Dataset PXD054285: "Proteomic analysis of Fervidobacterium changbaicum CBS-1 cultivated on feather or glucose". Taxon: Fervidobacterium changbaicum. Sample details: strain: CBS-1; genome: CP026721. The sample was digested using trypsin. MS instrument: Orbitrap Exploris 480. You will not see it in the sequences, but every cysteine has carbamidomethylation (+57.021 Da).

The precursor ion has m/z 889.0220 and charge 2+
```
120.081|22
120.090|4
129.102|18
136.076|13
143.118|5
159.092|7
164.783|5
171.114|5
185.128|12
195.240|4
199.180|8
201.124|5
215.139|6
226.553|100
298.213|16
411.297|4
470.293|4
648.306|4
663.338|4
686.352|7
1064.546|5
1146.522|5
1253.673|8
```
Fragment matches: 1253.67 is y11; 185.13 is b2 +LA; 298.21 is b3 +L; 411.30 is b4 +L; 129.10 is y1-H2O; 136.08 is imm Y
Top hit: LALLLSDYSILIVDTK
Reliability: fairly confident
Next best: none found
Modifications: none | Share of listed intensity explained: 27% | Bond coverage: 4 of 15 | Precursor neutral mass: 1776.029 Da | Order not shown by the fragments: L1-A2, S6-K16